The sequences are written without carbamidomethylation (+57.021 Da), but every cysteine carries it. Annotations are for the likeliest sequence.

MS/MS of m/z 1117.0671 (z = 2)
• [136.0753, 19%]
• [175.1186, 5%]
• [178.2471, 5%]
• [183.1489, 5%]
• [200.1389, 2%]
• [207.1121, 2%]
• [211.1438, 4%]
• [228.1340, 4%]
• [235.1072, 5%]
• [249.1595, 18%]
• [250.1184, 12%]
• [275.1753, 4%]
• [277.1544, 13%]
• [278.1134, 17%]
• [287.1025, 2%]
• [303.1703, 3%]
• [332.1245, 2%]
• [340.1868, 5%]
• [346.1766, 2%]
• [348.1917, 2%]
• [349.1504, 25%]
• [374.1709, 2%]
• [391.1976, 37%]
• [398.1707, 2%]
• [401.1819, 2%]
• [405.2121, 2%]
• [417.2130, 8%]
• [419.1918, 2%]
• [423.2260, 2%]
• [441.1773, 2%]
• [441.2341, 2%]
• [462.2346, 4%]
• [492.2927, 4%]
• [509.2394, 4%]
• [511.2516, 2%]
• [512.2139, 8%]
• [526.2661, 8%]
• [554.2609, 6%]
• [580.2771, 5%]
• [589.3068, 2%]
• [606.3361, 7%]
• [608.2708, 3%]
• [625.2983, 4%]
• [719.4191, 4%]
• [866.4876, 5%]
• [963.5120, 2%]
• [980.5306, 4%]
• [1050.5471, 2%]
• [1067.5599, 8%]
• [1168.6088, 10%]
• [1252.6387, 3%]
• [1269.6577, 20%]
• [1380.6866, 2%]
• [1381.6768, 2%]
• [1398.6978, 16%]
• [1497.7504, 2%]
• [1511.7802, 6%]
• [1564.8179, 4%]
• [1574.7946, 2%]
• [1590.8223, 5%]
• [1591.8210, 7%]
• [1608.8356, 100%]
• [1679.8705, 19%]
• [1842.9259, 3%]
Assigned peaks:
y1 175.12
y4 492.29
y5 606.34
y6 719.42
y7 866.49
y8 980.53
y9 1067.56
y10 1168.61
y11 1269.66
y12 1398.70
y13 1511.78
y14 1608.84
y15 1679.87
y16 1842.93
b2 277.15
b3 391.20
b4 554.26
b5 625.30
y5-NH3 589.31
y8-NH3 963.51
y11-NH3 1252.64
y12-H2O 1380.69
y12-NH3 1381.68
y14-H2O 1590.82
y14-NH3 1591.82
b3-NH3 374.17
b5-NH3 608.27
a2 249.16
a4 526.27
int(PL-CO) 183.15
int(IN-CO) 200.14
int(YA-CO) 207.11
int(PL) 211.14
int(IN) 228.13
int(YA) 235.11
int(NY-CO) 250.12
int(NY) 278.11
int(PLE) 340.19
int(NYA) 349.15
int(PLET) 441.23
int(INYA) 462.23
immonium Y 136.08
Ranked matches:
- YINYAPLETTSNFINGFIR, 99%
Modified residues: none
Monoisotopic mass: 2232.1215 Da
Precursor error: -0.8 ppm
Cleavages seen: 15 of 18
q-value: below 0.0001
Neutral mass: 2232.120 Da
Order not fixed by the main ion series: Y1-I2, G16-I18

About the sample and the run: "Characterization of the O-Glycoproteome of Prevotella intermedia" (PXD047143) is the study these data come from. The sample was prepared from Prevotella intermedia ATCC 25611 = DSM 20706. Experimental condition: strain: ATCC 25611. Digest: trypsin. Data acquired on Orbitrap Fusion Lumos.